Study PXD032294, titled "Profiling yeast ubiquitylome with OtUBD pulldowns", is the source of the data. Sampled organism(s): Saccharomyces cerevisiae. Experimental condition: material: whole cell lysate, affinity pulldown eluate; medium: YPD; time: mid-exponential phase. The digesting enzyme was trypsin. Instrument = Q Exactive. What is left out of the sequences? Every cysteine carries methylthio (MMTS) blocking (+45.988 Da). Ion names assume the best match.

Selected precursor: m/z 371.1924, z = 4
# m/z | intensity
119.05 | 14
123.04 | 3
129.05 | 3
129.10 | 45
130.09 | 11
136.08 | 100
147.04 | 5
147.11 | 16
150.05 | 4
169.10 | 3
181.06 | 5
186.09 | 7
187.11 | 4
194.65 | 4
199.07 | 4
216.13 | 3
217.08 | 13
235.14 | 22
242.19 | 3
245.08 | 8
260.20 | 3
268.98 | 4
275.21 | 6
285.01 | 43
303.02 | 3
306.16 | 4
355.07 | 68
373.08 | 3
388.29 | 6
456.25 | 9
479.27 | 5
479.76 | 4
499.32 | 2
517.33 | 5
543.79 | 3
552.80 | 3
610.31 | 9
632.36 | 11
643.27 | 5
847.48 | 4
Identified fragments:
  147.11 y1 +K
  275.21 y2 +K
  388.29 y3 +L
  194.65 y3^2+
  517.33 y4 +E
  632.36 y5 +N[Deamidated]
  847.48 y7 +SK
  552.80 y9^2+ +EQ
  610.31 y10^2+ +D
  129.10 y1-H2O
  130.09 y1-NH3
  499.32 y4-H2O
  479.27 y8-H2O^2+
  479.76 y8-NH3^2+
  543.79 y9-H2O^2+
  235.14 a2
  216.13 internal SK
  217.08 internal DE-CO
  242.19 internal LK
  245.08 internal DE
  136.08 immonium Y
Match: YVDEQSKN[Deamidated]ELKK - 99%
PTMs: deamidation on N8 | Calculated mass: 1480.7409 Da | Precursor error: -0.3 ppm | Bonds covered: 8 of 11 | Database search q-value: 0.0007 | Source protein: Small ribosomal subunit protein uS9A (RPS16A, P0CX51) | Observed mass: 1480.740 Da | Stretches of unproven order: Y1-V2, E4-Q5, S6-K7